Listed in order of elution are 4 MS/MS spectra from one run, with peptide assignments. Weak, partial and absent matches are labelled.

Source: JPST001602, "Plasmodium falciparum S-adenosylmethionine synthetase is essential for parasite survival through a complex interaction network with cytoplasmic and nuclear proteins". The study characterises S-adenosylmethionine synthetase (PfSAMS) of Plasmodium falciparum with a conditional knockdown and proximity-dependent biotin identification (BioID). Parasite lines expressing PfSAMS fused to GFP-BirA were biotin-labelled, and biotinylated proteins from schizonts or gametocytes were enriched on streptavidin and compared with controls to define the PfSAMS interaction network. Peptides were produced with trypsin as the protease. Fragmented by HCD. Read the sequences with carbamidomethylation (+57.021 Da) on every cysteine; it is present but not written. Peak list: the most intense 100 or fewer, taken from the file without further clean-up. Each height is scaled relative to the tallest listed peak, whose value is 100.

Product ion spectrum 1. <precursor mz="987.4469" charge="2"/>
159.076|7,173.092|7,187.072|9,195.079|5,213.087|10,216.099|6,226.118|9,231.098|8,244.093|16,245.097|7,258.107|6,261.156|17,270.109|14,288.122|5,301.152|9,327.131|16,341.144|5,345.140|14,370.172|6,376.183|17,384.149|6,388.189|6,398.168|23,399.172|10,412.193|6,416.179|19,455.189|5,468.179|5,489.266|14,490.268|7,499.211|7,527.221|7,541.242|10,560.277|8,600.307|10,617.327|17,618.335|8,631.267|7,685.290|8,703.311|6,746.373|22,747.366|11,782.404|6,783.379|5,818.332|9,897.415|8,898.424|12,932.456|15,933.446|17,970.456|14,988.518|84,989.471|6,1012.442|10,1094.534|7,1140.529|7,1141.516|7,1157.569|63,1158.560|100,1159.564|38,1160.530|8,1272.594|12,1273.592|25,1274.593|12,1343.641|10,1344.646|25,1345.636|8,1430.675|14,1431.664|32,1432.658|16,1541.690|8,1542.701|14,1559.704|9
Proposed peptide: GGETAQSADPQWEQLN[+0.9840]NK (fairly confident)
Modifications: deamidation on N16 | Share of listed intensity explained: 47%
What each peak is:
  261.156 y2
  376.183 y3
  489.266 y4
  617.327 y5
  746.373 y6
  932.456 y7
  1157.569 y9
  1272.594 y10
  1343.641 y11
  1430.675 y12
  244.093 b3
  345.140 b4
  416.179 b5
  631.267 b7
  600.307 y5-NH3
  1140.529 y9-NH3
  1541.690 y13-NH3
  327.131 b4-H2O
  398.168 b5-H2O
  527.221 b6-NH3
  685.290 b8-NH3
  216.099 a3
  159.076 SA internal
  173.092 TA internal
  187.072 GE internal
  213.087 DP internal
  226.118 PQ internal
  231.098 ET internal
  258.107 EQ internal
  270.109 GET-H2O internal
  288.122 GET internal
  301.152 TAQ internal
  541.242 PQWE internal
  399.172 b5-H2O isotope
  490.268 y4 isotope
  618.335 y5 isotope
  1542.701 y13-NH3 isotope

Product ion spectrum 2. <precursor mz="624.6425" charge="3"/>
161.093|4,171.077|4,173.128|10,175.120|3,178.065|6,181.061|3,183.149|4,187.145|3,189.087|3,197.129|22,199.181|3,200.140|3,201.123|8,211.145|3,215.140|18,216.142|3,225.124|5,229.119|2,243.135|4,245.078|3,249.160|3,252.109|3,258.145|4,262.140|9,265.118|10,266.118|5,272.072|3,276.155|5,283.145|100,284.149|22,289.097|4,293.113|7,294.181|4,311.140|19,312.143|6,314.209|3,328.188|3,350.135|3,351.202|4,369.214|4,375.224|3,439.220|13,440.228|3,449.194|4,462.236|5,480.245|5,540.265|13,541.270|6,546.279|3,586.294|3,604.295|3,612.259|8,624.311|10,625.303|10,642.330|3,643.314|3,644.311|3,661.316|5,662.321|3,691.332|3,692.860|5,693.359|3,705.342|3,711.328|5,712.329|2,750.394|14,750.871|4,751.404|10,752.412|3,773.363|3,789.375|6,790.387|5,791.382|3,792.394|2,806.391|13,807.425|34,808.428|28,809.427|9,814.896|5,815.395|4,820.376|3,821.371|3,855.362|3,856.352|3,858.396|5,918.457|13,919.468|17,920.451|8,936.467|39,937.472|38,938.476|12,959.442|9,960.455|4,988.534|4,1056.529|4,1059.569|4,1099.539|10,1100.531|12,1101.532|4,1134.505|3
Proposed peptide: ELEDTINHITTNDIDK as its M+1 isotope (confident)
Modifications: none | Share of listed intensity explained: 15%
What each peak is:
  262.140 y2
  375.224 y3
  604.295 y5
  705.342 y6
  806.391 y7
  919.468 y8
  1056.529 y9
  642.330 y11 2+
  692.860 y12 2+
  814.896 y14 2+
  243.135 b2
  691.332 b12 2+
  586.294 y5-H2O
  789.375 y7-NH3
  225.124 b2-H2O
  215.140 a2
  624.311 p 3+
  216.142 a2 isotope
  693.359 y12 2+ isotope
  815.395 y14 2+ isotope

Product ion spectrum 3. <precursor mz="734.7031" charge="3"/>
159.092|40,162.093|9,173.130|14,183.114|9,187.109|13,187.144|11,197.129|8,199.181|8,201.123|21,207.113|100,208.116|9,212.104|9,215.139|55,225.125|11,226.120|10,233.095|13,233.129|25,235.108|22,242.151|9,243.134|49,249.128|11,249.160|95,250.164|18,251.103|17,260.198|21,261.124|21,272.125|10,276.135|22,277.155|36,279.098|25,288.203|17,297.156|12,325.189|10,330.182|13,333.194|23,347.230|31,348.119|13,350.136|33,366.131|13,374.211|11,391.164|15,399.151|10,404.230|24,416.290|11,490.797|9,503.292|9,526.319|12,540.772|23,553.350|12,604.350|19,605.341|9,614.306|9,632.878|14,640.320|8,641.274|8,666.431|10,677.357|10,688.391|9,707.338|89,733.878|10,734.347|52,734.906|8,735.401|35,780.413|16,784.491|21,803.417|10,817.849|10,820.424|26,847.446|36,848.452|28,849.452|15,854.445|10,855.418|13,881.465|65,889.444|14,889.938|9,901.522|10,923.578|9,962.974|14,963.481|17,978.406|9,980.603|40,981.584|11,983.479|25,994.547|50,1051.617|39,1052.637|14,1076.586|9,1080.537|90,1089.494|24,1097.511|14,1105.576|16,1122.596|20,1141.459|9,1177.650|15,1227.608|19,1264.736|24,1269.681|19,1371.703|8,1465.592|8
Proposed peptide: YLFNEYGHTEYPNLISLK as its M+1 isotope (leaning)
What each peak is:
  260.198 y2
  347.230 y3
  784.491 y7
  1076.586 y9
  1177.650 y10
  1371.703 y12
  889.444 y15 2+
  962.974 y16 2+
  277.155 b2
  677.357 y12-H2O 2+
  249.160 a2
  250.164 a2 isotope
  889.938 y15 2+ isotope
  963.481 y16 2+ isotope

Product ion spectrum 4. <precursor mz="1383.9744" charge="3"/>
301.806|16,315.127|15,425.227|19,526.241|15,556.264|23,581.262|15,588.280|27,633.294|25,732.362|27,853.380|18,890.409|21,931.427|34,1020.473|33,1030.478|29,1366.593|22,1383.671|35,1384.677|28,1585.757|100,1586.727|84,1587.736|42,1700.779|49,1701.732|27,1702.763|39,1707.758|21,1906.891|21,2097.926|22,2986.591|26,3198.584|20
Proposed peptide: QIDLSSADAAQEHEEVTVEGPLEDPSELEVDIDYFMK as its M+1 isotope (tentative) or QIDLSSADAAQ[+0.9840]EHEEVTVEGPLEDPSELEVDIDYFMK (doubtful)
The extra dalton could be deamidation or an isotope peak.
What each peak is (top candidate):
  425.227 y3
  588.280 y4
  931.427 y7
  1030.478 y8
  1585.757 y13
  1700.779 y14
  1020.473 y17 2+
  853.380 b16-H2O 2+
  1906.891 b18-NH3
  556.264 PSELE internal